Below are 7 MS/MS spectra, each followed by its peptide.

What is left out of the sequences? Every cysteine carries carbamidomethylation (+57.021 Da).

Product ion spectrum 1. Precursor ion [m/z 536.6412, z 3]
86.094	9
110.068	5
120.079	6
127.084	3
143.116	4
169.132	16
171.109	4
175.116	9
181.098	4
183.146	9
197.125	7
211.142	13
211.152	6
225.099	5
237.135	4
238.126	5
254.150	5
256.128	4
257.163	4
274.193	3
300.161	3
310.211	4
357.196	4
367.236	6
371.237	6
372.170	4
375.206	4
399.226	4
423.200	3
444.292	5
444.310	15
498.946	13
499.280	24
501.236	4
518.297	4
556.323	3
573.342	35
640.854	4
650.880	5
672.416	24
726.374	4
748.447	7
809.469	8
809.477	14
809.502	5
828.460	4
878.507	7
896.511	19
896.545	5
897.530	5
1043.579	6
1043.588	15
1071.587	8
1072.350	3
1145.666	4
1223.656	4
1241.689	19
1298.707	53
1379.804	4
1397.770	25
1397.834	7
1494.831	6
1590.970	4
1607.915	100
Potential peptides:
1. LPVGPTFSHVEGLVR [99%]
Measured neutral mass: 1606.902 Da
Order not shown by the fragments: P5-T6, G12-L13
Fragment matches: 1607.915 parent; 1298.707 y12; 573.342 y5; 1397.770 y13; 672.416 y6; 1241.689 y11; 896.511 y8; 498.946 y14³⁺; 211.142 b2; 86.094 immonium L/I; 175.116 y1; 183.146 a2; 809.469 y7; 878.507 y8-H2O; 1043.579 y9; 120.079 immonium F; 1494.831 y14; 367.236 b4; 225.099 internal SH; 254.150 internal PVG; 444.292 y4; 897.530 y8 iso1; 1379.804 y13-H2O; 237.135 internal HV; 372.170 internal FSH; 399.226 internal VEGL; 310.211 b3; 518.297 b10²⁺; 257.163 y2-NH3; 640.854 y12-H2O²⁺; 1223.656 y11-H2O; 300.161 internal EGL; 274.193 y2; 556.323 y5-NH3; 423.200 internal HVEG

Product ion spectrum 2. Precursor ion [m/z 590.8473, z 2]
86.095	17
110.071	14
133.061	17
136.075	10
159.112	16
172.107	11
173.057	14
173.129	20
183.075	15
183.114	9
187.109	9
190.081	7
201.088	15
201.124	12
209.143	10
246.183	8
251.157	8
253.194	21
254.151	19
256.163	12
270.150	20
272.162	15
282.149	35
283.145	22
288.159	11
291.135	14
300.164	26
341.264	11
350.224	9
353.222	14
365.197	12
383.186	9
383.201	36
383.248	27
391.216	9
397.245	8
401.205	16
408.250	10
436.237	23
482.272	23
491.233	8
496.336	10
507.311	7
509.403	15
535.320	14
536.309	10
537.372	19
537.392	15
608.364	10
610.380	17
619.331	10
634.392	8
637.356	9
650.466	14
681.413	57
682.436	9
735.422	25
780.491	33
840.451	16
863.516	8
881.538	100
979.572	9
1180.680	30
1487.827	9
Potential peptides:
1. [+42.0106]-ASVTVANLHVK [99%]
Measured neutral mass: 1179.680 Da
Order not shown by the fragments: A1-S2, V10-K11
Fragment matches: 881.538 y8; 681.413 y6; 383.201 b4-H2O; 282.149 b3-H2O; 780.491 y7; 1180.680 parent; 383.248 y3; 300.164 b3; 436.237 internal ANLH; 482.272 b5-H2O; 270.150 internal SVT-H2O; 173.129 internal VT-CO; 86.095 immonium L/I; 610.380 y5; 401.205 b4; 183.075 b2-H2O; 201.088 b2; 272.162 a3; 110.071 immonium H; 201.124 internal VT; 365.197 internal NLH; 288.159 internal SVT; 496.336 y4; 183.114 internal VT-H2O; 350.224 internal LHV; 187.109 internal SV; 246.183 y2; 251.157 internal LH; 863.516 y8-H2O

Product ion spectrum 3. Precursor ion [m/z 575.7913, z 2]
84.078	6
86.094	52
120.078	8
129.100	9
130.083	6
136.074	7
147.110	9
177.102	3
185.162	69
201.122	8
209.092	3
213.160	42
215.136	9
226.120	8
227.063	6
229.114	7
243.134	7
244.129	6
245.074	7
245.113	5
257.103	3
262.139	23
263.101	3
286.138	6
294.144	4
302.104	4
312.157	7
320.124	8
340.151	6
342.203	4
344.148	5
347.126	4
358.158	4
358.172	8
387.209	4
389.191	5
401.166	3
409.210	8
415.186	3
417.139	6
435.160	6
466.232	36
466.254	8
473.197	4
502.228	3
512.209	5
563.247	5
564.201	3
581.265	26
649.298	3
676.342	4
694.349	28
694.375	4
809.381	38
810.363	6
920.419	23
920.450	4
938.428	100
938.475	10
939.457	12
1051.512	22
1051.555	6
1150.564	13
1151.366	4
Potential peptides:
1. VLEDIDGFDK [99%]
Protein's organism: Schistosoma haematobium
Measured neutral mass: 1149.568 Da
Order not shown by the fragments: none
Fragment matches: 938.428 y8; 185.162 a2; 86.094 immonium L/I; 213.160 b2; 809.381 y7; 466.232 y4; 694.349 y6; 581.265 y5; 920.419 y8-H2O; 262.139 y2; 1051.512 y9; 1150.564 parent; 147.110 y1; 129.100 y1-H2O; 215.136 internal LE-CO; 120.078 immonium F; 320.124 internal DGF; 409.210 y3; 243.134 internal LE; 245.074 internal ED; 227.063 internal ED-H2O; 340.151 internal LED-H2O; 286.138 internal IDG; 130.083 y1-NH3; 244.129 y2-H2O; 435.160 internal DGFD; 245.113 y2-NH3; 563.247 y5-H2O; 344.148 internal DID; 342.203 b3; 358.158 internal LED; 676.342 y6-H2O; 473.197 internal EDID; 263.101 internal FD; 401.166 internal DIDG

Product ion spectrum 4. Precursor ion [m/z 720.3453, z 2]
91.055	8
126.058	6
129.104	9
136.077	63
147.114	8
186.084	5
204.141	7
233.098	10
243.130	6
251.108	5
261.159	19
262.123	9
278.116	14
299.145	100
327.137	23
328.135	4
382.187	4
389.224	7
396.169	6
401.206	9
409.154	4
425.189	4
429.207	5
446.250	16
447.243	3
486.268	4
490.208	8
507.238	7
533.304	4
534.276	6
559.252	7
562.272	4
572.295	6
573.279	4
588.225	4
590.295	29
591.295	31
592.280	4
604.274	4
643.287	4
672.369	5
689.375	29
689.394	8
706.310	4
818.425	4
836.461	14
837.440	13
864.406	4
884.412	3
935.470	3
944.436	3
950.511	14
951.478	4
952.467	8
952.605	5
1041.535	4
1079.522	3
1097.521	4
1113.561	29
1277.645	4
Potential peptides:
1. YYYNFVGSGQGGK [99%]
Protein's organism: Schistosoma haematobium
Measured neutral mass: 1438.676 Da
Order not shown by the fragments: G7-S8
Fragment matches: 299.145 a2; 136.077 immonium Y; 1113.561 y11; 689.375 y8; 590.295 y7; 327.137 b2; 261.159 y3; 446.250 y5; 278.116 internal YN; 836.461 y9; 950.511 y10; 129.104 y1-H2O; 262.123 internal NF; 147.114 y1; 490.208 b3; 204.141 y2; 389.224 y4; 572.295 y7-H2O; 429.207 y5-NH3; 672.369 y8-NH3; 425.189 internal YNF; 573.279 y7-NH3; 604.274 b4; 818.425 y9-H2O; 328.135 b2 iso1

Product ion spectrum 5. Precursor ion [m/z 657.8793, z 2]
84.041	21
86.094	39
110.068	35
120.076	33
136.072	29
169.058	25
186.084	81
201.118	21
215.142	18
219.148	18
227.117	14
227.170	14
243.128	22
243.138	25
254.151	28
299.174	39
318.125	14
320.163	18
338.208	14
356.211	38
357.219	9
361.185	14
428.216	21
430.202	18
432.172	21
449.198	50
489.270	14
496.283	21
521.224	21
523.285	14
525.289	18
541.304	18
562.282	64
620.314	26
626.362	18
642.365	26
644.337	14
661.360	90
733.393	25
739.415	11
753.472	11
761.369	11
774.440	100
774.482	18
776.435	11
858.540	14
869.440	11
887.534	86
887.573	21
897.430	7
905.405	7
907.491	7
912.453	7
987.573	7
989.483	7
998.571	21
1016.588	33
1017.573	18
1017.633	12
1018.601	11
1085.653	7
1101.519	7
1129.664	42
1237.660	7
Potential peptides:
1. GQLEILVINCR [95%]
Measured neutral mass: 1313.744 Da
Order not shown by the fragments: G1-Q2, N9-R11
Fragment matches: 774.440 y6; 661.360 y5; 887.534 y7; 186.084 b2; 562.282 y4; 449.198 y3; 1129.664 y9; 86.094 immonium L/I; 299.174 b3; 1016.588 y8; 169.058 b2-NH3; 243.138 internal LE; 998.571 y8-H2O; 428.216 b4; 432.172 y3-NH3; 215.142 internal LE-CO; 541.304 b5; 523.285 b5-H2O; 318.125 y2-NH3; 644.337 y5-NH3; 753.472 b7

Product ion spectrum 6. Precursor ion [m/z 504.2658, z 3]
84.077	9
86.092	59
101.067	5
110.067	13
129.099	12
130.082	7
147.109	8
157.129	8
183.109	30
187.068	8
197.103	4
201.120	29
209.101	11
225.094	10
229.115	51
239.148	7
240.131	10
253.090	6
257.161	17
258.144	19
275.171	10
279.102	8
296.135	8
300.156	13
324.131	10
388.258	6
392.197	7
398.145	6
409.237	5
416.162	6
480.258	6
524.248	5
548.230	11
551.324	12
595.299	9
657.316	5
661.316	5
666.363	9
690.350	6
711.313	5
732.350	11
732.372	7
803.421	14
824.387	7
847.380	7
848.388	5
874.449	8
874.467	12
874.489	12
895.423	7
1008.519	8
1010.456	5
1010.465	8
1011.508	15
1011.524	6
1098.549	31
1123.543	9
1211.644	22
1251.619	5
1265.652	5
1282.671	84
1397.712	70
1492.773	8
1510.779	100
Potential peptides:
1. LDALSHAHDYLQK [90%]
Protein's organism: Schistosoma haematobium
Measured neutral mass: 1509.776 Da
Order not shown by the fragments: none
Fragment matches: 1510.779 parent; 1282.671 y11; 1397.712 y12; 229.115 b2; 1098.549 y9; 201.120 a2; 1211.644 y10; 258.144 y2-NH3; 257.161 y2-H2O; 1011.508 y8; 803.421 y6; 300.156 b3; 551.324 y4; 209.101 internal HA; 275.171 y2; 324.131 internal AHD; 666.363 y5; 1123.543 b10; 296.135 internal SHA; 147.109 y1; 279.102 internal DY; 874.449 y7; 130.082 y1-NH3; 416.162 internal HDY; 690.350 b7-H2O; 388.258 y3; 1265.652 y11-NH3

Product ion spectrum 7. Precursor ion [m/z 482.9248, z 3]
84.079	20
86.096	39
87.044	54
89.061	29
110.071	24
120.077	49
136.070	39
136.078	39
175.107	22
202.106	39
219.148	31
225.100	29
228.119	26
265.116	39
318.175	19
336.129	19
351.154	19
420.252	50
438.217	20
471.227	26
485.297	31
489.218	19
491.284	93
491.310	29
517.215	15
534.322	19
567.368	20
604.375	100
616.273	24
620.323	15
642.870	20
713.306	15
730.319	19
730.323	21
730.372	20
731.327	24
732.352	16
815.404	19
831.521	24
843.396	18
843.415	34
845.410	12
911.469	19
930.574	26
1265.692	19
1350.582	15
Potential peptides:
1. YESHVNILASSVK [85%]
Measured neutral mass: 1445.753 Da
Order not shown by the fragments: Y1-S3, S10-K13
Fragment matches: 604.375 y6; 491.284 y5; 420.252 y4; 265.116 a2; 86.096 immonium L/I; 136.078 immonium Y; 202.106 y4-NH3²⁺; 225.100 internal SH; 930.574 y9; 110.071 immonium H; 616.273 b5; 831.521 y8; 84.079 immonium K-NH3; 438.217 internal SHVN; 489.218 a4; 534.322 y10²⁺; 730.319 b6; 815.404 a7; 1265.692 y12-H2O; 843.396 b7; 517.215 b4; 713.306 b6-NH3

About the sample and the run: The sample originates from Schistosoma haematobium. Proteins were subjected to digestion with trypsin. The data come from TripleTOF 5600.